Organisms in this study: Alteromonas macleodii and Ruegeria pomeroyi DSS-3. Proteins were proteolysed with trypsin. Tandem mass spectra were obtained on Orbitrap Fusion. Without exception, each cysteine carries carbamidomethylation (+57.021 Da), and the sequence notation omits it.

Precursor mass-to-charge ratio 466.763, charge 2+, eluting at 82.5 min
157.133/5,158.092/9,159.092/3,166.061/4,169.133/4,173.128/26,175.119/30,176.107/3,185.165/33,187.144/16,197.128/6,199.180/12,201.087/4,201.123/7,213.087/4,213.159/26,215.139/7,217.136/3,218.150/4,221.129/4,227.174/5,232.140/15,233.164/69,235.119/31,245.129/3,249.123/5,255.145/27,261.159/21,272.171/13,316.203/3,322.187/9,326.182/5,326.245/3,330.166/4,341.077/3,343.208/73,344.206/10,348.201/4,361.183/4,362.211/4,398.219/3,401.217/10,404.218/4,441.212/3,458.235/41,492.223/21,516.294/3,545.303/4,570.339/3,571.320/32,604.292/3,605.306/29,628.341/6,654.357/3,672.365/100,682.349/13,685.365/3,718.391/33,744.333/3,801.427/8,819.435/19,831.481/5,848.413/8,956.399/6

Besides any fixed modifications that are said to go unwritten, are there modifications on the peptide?
No, there is none to report.

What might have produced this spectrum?
LFTLDAPR (almost certain)

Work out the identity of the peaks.
175.119: y1, 272.171: y2, 343.208: y3, 458.235: y4, 571.320: y5, 672.365: y6, 819.435: y7, 261.159: b2, 158.092: y1-17, 255.145: y2-17, 326.182: y3-17, 441.212: y4-17, 654.357: y6-18, 801.427: y7-18, 401.217: y7-18^2+, 233.164: a2, 187.144: internal TL-28, 197.128: internal TL-18, 215.139: internal TL, 221.129: internal FT-28, 249.123: internal FT, 330.166: internal TLD

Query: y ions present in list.
y1, y2, y3, y4, y5, y6 and y7.

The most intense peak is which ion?
m/z 672.365 is y6: the last 6 residues (TLDAPR), charge 1+.

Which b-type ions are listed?
b2.